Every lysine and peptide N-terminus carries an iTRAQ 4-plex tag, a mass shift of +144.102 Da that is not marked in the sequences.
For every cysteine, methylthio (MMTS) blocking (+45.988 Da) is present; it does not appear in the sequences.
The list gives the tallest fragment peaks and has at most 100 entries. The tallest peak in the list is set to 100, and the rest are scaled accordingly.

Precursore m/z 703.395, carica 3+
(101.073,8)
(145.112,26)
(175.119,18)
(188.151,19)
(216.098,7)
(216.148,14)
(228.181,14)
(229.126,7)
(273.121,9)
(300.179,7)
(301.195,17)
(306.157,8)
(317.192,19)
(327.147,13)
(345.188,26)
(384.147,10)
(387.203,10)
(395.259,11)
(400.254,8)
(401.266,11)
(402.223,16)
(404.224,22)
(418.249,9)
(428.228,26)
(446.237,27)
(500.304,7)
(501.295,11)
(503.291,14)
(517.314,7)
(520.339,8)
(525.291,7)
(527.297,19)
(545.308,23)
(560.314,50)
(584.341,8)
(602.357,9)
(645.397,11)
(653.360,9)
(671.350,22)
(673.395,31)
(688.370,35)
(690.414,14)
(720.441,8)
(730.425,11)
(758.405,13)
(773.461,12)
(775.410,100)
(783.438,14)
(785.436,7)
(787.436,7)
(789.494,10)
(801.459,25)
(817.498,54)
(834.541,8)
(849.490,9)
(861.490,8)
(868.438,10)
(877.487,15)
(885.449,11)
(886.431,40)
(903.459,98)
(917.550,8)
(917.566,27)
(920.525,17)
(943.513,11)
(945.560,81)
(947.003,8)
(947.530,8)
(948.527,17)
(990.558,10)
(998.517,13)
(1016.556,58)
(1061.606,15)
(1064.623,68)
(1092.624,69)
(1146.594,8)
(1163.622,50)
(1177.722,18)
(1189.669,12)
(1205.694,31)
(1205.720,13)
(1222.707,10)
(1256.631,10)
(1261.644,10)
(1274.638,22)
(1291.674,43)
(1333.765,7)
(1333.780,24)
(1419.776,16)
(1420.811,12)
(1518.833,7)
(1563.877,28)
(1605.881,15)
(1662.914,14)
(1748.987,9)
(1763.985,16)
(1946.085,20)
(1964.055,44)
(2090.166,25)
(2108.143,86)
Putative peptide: AETVKQFLQSQGVSAAR, 99%
Elemental formula: C86[13C]6H154N26[15N]2O28
Matched intensity: 57%
Bond coverage: 15 of 16
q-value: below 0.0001
Species: Acidithiobacillus ferrooxidans
Fragment annotation:
  175.119 y1
  188.151 a1
  216.098 QS internal
  216.148 b1
  229.126 y2-17
  273.121 SQG internal
  317.192 y3
  345.188 b2
  387.203 y4-17
  400.254 b5-18(2+)
  404.224 y4
  418.249 a3
  428.228 b3-18
  446.237 b3
  503.291 y5
  527.297 b4-18
  545.308 b4
  560.314 y6
  602.357 ETVK internal
  671.350 y7-17
  688.370 y7
  775.410 y8
  817.498 b5
  885.449 y9-18
  886.431 y9-17
  903.459 y9
  917.566 a6
  945.560 b6
  947.003 y16(2+)
  1016.556 y10
  1092.624 b7
  1146.594 y11-17
  1163.622 y11
  1177.722 a8
  1205.720 b8
  1274.638 y12-17
  1291.674 y12
  1333.765 b9
  1420.811 b10
  1563.877 y13
  1605.881 b12
  1662.914 y14
  1763.985 y15

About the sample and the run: The sample analysed here came from Acidithiobacillus ferrooxidans ATCC 53993. Sample conditions: strain: ATCC 53993; material: cells; itraq mix: control (114), adapted to 100 mM CdSO4 (115), 60 min shock in 75 mM CdSO4 (116). The enzyme used for digestion was trypsin. Spectra were acquired on TripleTOF 5600.